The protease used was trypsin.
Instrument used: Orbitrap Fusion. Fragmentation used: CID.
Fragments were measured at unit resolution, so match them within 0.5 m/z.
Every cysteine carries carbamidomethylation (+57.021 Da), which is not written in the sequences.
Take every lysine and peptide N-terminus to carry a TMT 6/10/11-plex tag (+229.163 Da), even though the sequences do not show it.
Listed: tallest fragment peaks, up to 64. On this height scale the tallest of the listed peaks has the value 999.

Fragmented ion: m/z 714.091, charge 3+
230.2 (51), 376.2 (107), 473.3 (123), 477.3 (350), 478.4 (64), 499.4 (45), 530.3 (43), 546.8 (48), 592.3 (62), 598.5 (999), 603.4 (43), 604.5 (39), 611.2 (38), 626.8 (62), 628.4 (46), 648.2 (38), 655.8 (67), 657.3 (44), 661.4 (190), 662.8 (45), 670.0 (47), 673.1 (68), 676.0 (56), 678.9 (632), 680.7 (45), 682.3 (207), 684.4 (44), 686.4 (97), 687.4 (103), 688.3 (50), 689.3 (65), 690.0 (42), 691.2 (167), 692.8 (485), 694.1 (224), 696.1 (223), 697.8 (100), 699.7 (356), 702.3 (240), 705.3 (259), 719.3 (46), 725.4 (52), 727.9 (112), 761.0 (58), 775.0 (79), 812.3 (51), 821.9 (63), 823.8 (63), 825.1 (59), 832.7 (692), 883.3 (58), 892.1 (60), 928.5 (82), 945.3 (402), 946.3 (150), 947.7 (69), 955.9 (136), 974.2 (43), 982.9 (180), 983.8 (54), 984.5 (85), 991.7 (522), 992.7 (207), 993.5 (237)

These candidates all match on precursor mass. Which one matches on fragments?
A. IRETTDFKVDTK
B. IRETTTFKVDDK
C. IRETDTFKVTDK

Chosen: A (IRETTDFKVDTK).

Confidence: confident
Assignments: [(376.2, "y1"), (473.3, "b6^2+"), (477.3, "y2"), (478.4, "y2 iso1"), (499.4, "b2"), (546.8, "b7^2+"), (592.3, "y3"), (598.5, "y6^2+"), (611.2, "b3-NH3"), (628.4, "b3"), (655.8, "y7^2+"), (691.2, "y4"), (725.4, "b8^2+"), (775.0, "b9^2+"), (832.7, "b10^2+"), (945.3, "b6"), (946.3, "b6 iso1")]